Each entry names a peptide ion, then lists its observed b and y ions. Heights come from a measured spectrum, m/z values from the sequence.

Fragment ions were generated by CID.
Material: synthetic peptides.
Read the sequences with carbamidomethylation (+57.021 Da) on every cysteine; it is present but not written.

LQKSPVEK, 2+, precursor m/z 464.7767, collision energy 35
[687.40, 100] y6,[559.31, 41] y5,[242.15, 30] b2,[457.28, 10] b4,[408.23, 10] y7²⁺,[782.44, 9] b7,
[472.28, 7] y4,[344.21, 5] y6²⁺,[370.24, 5] b3,[554.33, 4] b5,[391.72, 4] b7²⁺,[147.11, 3] y1,
[653.40, 3] b6,[276.16, 3] y2,[815.46, 2] y7,[236.64, 2] y4²⁺,[375.22, 1] y3,[280.16, 1] y5²⁺,
[229.14, 1] b4²⁺,[327.20, 1] b6²⁺

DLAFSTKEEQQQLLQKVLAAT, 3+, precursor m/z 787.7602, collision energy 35
[1086.09, 100] b19²⁺,[1050.57, 87] b18²⁺,[994.03, 42] b17²⁺,[759.88, 22] b13²⁺,[703.33, 16] b12²⁺,[880.45, 10] b15²⁺,
[816.42, 8] b14²⁺,[1121.61, 7] b20²⁺,[944.49, 7] b16²⁺,[300.16, 5] b3,[1021.48, 4] b9,[639.30, 4] b11²⁺,
[447.22, 3] b4,[1149.54, 3] b10,[534.26, 3] b5,[1277.60, 2] b11,[1518.74, 2] b13,[892.44, 2] b8,
[1631.83, 2] b14,[229.12, 2] b2,[730.45, 2] y7,[763.40, 2] b7,[575.27, 1] b10²⁺,[635.30, 1] b6,
[1405.66, 1] b12,[1759.89, 1] b15,[843.53, 1] y8,[958.03, 1] y17²⁺,[1084.67, 1] y10,[956.61, 1] y9,
[863.99, 1] y15²⁺,[602.39, 1] y6,[511.25, 1] b9²⁺,[1031.56, 1] y18²⁺,[375.22, 1] y4,[735.42, 1] y13²⁺,
[262.14, 1] y3,[1123.62, 1] y20²⁺,[1212.73, 1] y11,[606.87, 1] y11²⁺,[914.51, 1] y16²⁺,[542.84, 1] y10²⁺,
[1915.05, 1] y17,[422.27, 1] y8²⁺,[1726.97, 1] y15,[1340.79, 1] y12,[474.29, 1] y5

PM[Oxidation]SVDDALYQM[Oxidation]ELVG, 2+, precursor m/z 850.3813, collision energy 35
[1008.43, 100] b9,[692.33, 71] y6,[661.25, 51] b6,[1136.49, 42] b10,[732.29, 38] b7,[968.48, 29] y8,
[546.22, 28] b5,[1412.57, 23] b12,[1525.65, 22] b13,[1269.57, 17] y11,[564.27, 14] y5,[1039.51, 12] y9,
[431.20, 11] b4,[1283.53, 11] b11,[1154.54, 6] y10,[417.23, 3] y4,[332.13, 3] b3,[288.19, 2] y3,
[855.39, 1] y7,[1368.64, 1] y12,[245.10, 1] b2

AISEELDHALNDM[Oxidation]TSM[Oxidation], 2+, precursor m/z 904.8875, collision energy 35
[1079.54, 100] b10,[1193.58, 56] b11,[730.24, 46] y6,[1455.64, 24] b13,[616.20, 23] y5,[1308.61, 20] b12,
[1556.69, 20] b14,[966.45, 16] b9,[895.42, 13] b8,[843.32, 9] y7,[354.13, 9] y3,[501.17, 8] y4,
[1166.45, 7] y10,[1051.42, 6] y9,[1643.72, 5] b15,[758.36, 5] b7,[530.25, 4] b5,[869.37, 4] y15²⁺,
[1279.53, 4] y11,[728.32, 3] b13²⁺,[778.85, 3] b14²⁺,[643.33, 3] b6,[1408.57, 2] y12,[914.36, 2] y8,
[704.79, 1] y12²⁺,[1624.65, 1] y14,[253.09, 1] y2,[401.20, 1] b4,[654.81, 1] b12²⁺,[640.27, 1] y11²⁺,
[597.29, 1] b11²⁺,[272.16, 1] b3,[448.21, 1] b8²⁺,[1537.61, 1] y13,[526.21, 1] y9²⁺,[540.27, 1] b10²⁺

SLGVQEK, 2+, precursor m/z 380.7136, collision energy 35
[560.30, 100] y5,[201.12, 34] b2,[404.21, 4] y3,[357.21, 3] b4,[503.28, 2] y4,[258.14, 2] b3,
[337.20, 2] y6²⁺,[276.16, 1] y2,[614.31, 1] b6,[147.11, 1] y1,[485.27, 1] b5,[673.39, 1] y6,
[280.66, 1] y5²⁺,[252.14, 1] y4²⁺

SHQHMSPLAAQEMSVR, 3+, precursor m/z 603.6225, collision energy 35
[594.78, 100] b11²⁺,[594.81, 100] y11²⁺,[495.23, 86] b9²⁺,[659.30, 82] b12²⁺,[530.75, 56] b10²⁺,[621.26, 53] b5,
[621.30, 53] y5,[551.29, 49] y10²⁺,[492.26, 45] y4,[749.36, 41] y6,[820.40, 33] y7,[459.72, 32] b8²⁺,
[724.82, 28] b13²⁺,[361.22, 23] y3,[891.44, 19] y8,[446.22, 18] y8²⁺,[708.29, 17] b6,[768.34, 13] b14²⁺,
[918.43, 12] b8,[660.33, 11] y12²⁺,[1060.50, 11] b10,[989.46, 11] b9,[375.18, 11] y6²⁺,[490.22, 10] b4,
[403.17, 9] b7²⁺,[274.19, 7] y2,[817.87, 6] b15²⁺,[792.88, 6] y14²⁺,[354.65, 6] b6²⁺,[1004.52, 4] y9,
[1101.57, 3] y10,[502.76, 3] y9²⁺,[353.16, 3] b3,[805.34, 2] b7,[225.10, 2] b2,[728.86, 2] y13²⁺,
[175.12, 1] y1,[1188.56, 1] b11,[1188.60, 1] y11,[861.41, 1] y15²⁺,[245.61, 1] b4²⁺,[181.11, 1] y3²⁺

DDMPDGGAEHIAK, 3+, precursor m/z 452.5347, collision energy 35
[497.75, 100] y10²⁺,[231.06, 11] b2,[362.10, 10] b3,[391.71, 5] y8²⁺,[363.20, 3] y7²⁺,[620.78, 1] y12²⁺,
[782.42, 1] y8,[569.73, 1] b11²⁺,[597.34, 1] y5,[468.29, 1] y4,[331.23, 1] y3,[605.25, 1] b12²⁺,
[218.15, 1] y2,[574.18, 1] b5,[513.19, 1] b10²⁺,[668.37, 1] y6,[897.44, 1] y9,[147.11, 1] y1,
[299.17, 1] y5²⁺,[631.20, 1] b6,[725.39, 1] y7,[459.15, 1] b4,[688.22, 1] b7,[166.12, 1] y3²⁺,
[759.26, 1] b8,[449.22, 1] y9²⁺,[888.30, 1] b9,[994.50, 1] y10,[1025.36, 1] b10